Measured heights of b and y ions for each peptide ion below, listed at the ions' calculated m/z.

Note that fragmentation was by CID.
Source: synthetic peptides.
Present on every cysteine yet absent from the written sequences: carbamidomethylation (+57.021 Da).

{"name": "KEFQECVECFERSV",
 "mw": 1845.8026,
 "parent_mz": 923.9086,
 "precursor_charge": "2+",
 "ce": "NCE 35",
 "ms2": [[361.219, 23, "y(3)"], [405.213, 11, "b(3)"], [490.262, 16, "y(4)"], [533.272, 5, "b(4)"], [593.255, 4, "y(9)++"], [637.330, 27, "y(5)"], [657.776, 2, "y(10)++"], [662.314, 13, "b(5)"], [679.281, 3, "b(10)++"], [721.806, 1, "y(11)++"], [743.802, 2, "b(11)++"], [795.340, 6, "y(12)++"], [797.361, 93, "y(6)"], [822.345, 68, "b(6)"], [859.861, 7, "y(13)++"], [865.369, 42, "b(13)++"], [926.404, 9, "y(7)"], [1025.472, 41, "y(8)"], [1050.456, 33, "b(8)"], [1185.503, 100, "y(9)"], [1210.487, 10, "b(9)"], [1314.545, 72, "y(10)"], [1357.555, 10, "b(10)"], [1442.604, 31, "y(11)"], [1486.598, 17, "b(11)"], [1589.672, 55, "y(12)"], [1718.715, 25, "y(13)"], [1729.731, 2, "b(13)"]]}

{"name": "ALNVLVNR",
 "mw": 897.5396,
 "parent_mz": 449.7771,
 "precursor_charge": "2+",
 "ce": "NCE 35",
 "ms2": [[175.119, 12, "y(1)"], [185.128, 17, "b(2)"], [289.162, 23, "y(2)"], [299.171, 21, "b(3)"], [300.695, 4, "y(5)++"], [357.716, 19, "y(6)++"], [388.230, 72, "y(3)"], [398.240, 57, "b(4)"], [414.259, 5, "y(7)++"], [501.314, 100, "y(4)"], [511.324, 42, "b(5)"], [600.383, 24, "y(5)"], [610.392, 15, "b(6)"], [714.426, 58, "y(6)"], [724.435, 5, "b(7)"]]}

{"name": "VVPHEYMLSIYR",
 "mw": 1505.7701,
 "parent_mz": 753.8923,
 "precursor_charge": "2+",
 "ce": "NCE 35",
 "ms2": [[538.298, 2, "y(4)"], [606.298, 4, "y(9)++"], [651.382, 1, "y(5)"], [654.824, 100, "y(10)++"], [704.358, 1, "y(11)++"], [782.423, 1, "y(6)"], [945.486, 4, "y(7)"], [969.486, 1, "b(8)"], [1074.529, 5, "y(8)"], [1211.588, 1, "y(9)"], [1308.641, 4, "y(10)"]]}

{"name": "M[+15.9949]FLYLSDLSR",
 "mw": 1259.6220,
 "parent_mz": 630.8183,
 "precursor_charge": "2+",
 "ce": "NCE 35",
 "ms2": [[262.151, 4, "y(2)"], [295.111, 26, "b(2)"], [345.693, 1, "y(6)++"], [375.235, 5, "y(3)"], [408.195, 64, "b(3)"], [490.262, 13, "y(4)"], [571.258, 21, "b(4)"], [577.294, 43, "y(5)"], [684.343, 16, "b(5)"], [690.378, 54, "y(6)"], [771.375, 4, "b(6)"], [853.441, 100, "y(7)"], [886.401, 3, "b(7)"], [966.525, 38, "y(8)"], [999.486, 4, "b(8)"], [1086.518, 2, "b(9)"], [1113.594, 2, "y(9)"]]}

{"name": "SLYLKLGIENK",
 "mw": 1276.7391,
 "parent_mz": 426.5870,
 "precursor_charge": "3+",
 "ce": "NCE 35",
 "ms2": [[201.123, 9, "b(2)"], [359.729, 1, "b(6)++"], [457.787, 5, "y(8)++"], [539.319, 100, "y(9)++"]]}

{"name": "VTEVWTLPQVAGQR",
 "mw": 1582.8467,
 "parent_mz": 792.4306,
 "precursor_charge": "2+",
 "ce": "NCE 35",
 "ms2": [[330.166, 4, "b(3)"], [360.199, 5, "y(3)"], [429.234, 7, "b(4)"], [431.236, 7, "y(4)"], [530.305, 4, "y(5)"], [578.317, 2, "y(10)++"], [615.314, 9, "b(5)"], [627.851, 2, "y(11)++"], [658.363, 1, "y(6)"], [692.373, 3, "y(12)++"], [716.361, 7, "b(6)"], [742.896, 3, "y(13)++"], [755.416, 100, "y(7)"], [829.445, 23, "b(7)"], [868.500, 23, "y(8)"], [969.548, 24, "y(9)"], [1054.557, 1, "b(9)"], [1153.625, 6, "b(10)"], [1155.627, 33, "y(10)"], [1224.662, 5, "b(11)"], [1254.695, 3, "y(11)"], [1409.742, 1, "b(13)"]]}